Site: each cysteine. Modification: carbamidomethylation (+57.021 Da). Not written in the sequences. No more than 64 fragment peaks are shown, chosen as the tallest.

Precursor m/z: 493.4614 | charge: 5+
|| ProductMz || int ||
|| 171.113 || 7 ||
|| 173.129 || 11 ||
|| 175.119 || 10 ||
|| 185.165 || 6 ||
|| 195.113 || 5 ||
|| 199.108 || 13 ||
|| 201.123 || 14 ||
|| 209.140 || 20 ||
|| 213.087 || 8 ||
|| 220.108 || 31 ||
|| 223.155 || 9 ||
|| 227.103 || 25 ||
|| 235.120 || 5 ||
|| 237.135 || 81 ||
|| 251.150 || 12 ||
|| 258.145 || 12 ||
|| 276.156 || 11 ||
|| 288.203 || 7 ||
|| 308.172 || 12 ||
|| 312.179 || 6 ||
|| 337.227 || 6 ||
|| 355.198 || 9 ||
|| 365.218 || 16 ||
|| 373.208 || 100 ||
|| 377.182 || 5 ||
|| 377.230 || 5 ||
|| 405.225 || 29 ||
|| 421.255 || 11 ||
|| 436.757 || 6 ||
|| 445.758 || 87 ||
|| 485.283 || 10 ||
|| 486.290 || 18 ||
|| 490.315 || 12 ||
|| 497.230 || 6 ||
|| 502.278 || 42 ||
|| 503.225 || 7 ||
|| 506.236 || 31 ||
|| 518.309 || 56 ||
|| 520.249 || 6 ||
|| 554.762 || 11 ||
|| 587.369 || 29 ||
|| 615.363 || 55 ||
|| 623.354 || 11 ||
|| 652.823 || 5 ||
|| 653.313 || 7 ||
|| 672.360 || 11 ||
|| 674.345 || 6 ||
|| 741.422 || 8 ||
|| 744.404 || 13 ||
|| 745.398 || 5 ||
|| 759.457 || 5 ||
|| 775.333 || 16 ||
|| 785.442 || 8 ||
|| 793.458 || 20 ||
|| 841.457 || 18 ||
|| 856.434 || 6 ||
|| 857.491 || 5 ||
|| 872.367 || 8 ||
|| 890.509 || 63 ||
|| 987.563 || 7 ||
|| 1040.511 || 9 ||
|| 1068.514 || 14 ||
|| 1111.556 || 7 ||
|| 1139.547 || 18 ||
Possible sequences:
* VHPDADGYRPPVATPPGIHIPEK, probability 99%
Mods: none; Molecular formula: C112H171N31O32; Error: -0.0 ppm; Intensity explained: 74%; Cleavages seen: 13 of 22; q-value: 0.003; Neutral mass: 2462.271 Da; Cleavage: one end was not made by the enzyme; Order not fixed by the main ion series: V1-H2, P3-D4, D6-R9, P11-V12, A13-T14, G17-I18, E22-K23
Matched peaks:
ion	m/z
y2 +EK	276.16
y3 +P	373.21
y4 +I	486.29
y5 +H	623.35
y5++	312.18
y7 +GI	793.46
y8 +P	890.51
y8++	445.76
y9 +P	987.56
y19+++	672.36
b2 +VH	237.14
b5 +PDA	520.25
b9++	506.24
b10++ +P	554.76
b12++ +PV	652.82
y2-H2O	258.15
y3-H2O	355.20
y8-H2O++	436.76
y9-H2O++	485.28
b9-H2O++	497.23
a2	209.14
internal-VA	171.11
internal-PP	195.11
internal-TP	199.11
internal-PD	213.09
internal-IH-CO	223.16
internal-PE	227.10
internal-HP	235.12
internal-IH	251.15
internal-GIH	308.17
internal-PPVA	365.22
internal-PGIH	405.23
internal-GIHI	421.26
internal-PPGIH	502.28
internal-PGIHI	518.31
internal-PPGIHI	615.36

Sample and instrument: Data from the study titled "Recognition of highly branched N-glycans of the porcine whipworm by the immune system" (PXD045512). Derived from Trichuris suis. The proteins underwent trypsin digestion. The data come from Q Exactive.